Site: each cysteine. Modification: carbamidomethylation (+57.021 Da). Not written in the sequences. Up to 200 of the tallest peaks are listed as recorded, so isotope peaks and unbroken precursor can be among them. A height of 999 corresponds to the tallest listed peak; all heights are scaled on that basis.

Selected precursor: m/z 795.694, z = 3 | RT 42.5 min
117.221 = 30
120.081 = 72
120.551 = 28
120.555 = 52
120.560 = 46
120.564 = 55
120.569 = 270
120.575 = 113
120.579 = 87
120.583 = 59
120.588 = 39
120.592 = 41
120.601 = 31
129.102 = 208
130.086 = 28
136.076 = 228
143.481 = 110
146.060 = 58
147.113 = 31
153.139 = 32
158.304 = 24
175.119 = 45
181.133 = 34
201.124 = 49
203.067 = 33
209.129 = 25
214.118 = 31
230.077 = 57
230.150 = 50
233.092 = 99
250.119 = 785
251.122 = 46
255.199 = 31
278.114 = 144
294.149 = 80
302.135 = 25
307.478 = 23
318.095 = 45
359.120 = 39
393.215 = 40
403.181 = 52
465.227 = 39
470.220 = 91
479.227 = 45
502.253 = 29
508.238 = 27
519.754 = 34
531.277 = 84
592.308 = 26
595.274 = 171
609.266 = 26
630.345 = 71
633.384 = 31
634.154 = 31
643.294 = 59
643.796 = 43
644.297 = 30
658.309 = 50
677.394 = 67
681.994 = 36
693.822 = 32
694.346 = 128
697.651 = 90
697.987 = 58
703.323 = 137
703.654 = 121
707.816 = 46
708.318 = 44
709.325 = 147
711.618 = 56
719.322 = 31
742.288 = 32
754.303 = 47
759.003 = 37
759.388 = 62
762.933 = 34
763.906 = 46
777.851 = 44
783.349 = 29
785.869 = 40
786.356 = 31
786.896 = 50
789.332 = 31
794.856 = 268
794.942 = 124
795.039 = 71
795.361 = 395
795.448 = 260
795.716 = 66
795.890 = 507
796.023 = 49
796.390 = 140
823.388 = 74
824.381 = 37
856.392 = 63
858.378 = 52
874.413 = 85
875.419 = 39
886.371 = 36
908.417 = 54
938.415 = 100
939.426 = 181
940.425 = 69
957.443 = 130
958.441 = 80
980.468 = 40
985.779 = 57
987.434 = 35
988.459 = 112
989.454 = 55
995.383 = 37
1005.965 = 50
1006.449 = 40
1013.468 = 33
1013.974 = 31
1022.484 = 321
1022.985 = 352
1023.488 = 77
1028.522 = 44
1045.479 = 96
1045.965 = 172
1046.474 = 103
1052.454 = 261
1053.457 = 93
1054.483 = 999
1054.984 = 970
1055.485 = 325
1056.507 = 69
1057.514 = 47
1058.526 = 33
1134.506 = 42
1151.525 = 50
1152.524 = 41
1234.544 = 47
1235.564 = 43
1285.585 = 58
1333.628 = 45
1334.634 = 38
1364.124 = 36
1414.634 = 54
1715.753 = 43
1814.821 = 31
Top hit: NYPGDRPADFTVNDEVSDVM(ox)K - firm, 99%
PTMs: oxidation on M20; Chemical formula: C101H153N27O38S; Theoretical neutral mass: 2384.0591 Da; Cleavages seen: 13 of 20; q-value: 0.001; Taxon: Caenorhabditis elegans
Identified fragments:
mz,ion
1054.483,y(19)++
1054.984,y(19)++ isotope
250.119,a(2)
1022.985,y(19)-CH4SO++ isotope
1055.485,y(19)++ 2nd isotope
1022.484,y(19)-CH4SO++
1052.454,y(9)
136.076,immonium Y
129.102,y(1)-H2O
939.426,b(17)++
1045.965,y(19)-NH3++
595.274,y(5)
278.114,b(2)
703.323,b(6)
694.346,y(6)
988.459,y(9)-CH4SO
1046.474,y(19)-NH3++ isotope
938.415,y(8)
1045.479,y(19)-H2O++
1053.457,y(9) isotope
874.413,y(8)-CH4SO
531.277,y(5)-CH4SO
294.149,y(2)
1023.488,y(19)-CH4SO++ 2nd isotope
823.388,y(7)
120.081,immonium F
630.345,y(6)-CH4SO
759.388,y(7)-CH4SO
230.077,internal ND
989.454,y(9)-CH4SO isotope
1151.525,y(10)
230.150,y(2)-CH4SO
1005.965,y(18)++
658.309,b(12)-H2O++
201.124,internal TV
1234.544,b(11)
251.122,a(2) isotope
1333.628,b(12)
1235.564,y(11)-NH3
1134.506,y(10)-NH3
1152.524,y(10) isotope
393.215,y(3)
359.120,internal NDE
875.419,y(8)-CH4SO isotope
1334.634,b(12) isotope
203.067,internal SD
214.118,internal VN
147.113,y(1)
783.349,b(7)-NH3
130.086,y(1)-NH3
508.238,y(4)
609.266,b(11)-NH3++
302.135,internal VSD

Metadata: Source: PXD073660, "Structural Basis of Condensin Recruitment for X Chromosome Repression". Sample source (organism): Caenorhabditis elegans. Recorded for this sample: treatment: BS3 cross-linking; dose: 0.5 mM BS3; extract: in-gel trypsin digest of cross-linked bands. The enzyme used for digestion was trypsin. The measurements were made on Orbitrap Ascend.